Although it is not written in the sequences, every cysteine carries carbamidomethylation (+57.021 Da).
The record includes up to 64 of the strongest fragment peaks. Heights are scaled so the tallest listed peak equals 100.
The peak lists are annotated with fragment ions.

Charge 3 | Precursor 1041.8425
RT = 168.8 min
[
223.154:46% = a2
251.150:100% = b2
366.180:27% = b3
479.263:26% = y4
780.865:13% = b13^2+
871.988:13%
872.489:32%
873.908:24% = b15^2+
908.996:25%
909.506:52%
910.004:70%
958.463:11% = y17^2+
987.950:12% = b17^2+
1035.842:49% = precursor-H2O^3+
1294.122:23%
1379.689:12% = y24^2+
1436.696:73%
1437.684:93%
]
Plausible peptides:
- HLDGICHIYVSQHADLDKAWDVAFNAK - good
Modifications: only the fixed ones | Precursor error: +0.8 ppm | Explained intensity: 45% | Bonds covered: 7 of 26 | Protein's organism: Pseudomonas putida | Measured neutral mass: 3122.506 Da | Residues the ladder does not order: H1-L2, G4-V10, S11-H13, A14-D15, L16-D17, K18-A23, F24-K27

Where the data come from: Species: Pseudomonas putida KT2440. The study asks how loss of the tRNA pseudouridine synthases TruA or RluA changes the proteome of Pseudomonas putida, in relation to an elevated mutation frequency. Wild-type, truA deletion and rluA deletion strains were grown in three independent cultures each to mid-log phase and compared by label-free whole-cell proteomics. Recorded for this sample: strain: PaW85 (KT2440 isogenic); material: whole cells; genotype: wild type; medium: M9 glucose + casamino acids; time: mid-log phase. The digesting enzyme was trypsin. Which instrument? LTQ Orbitrap XL.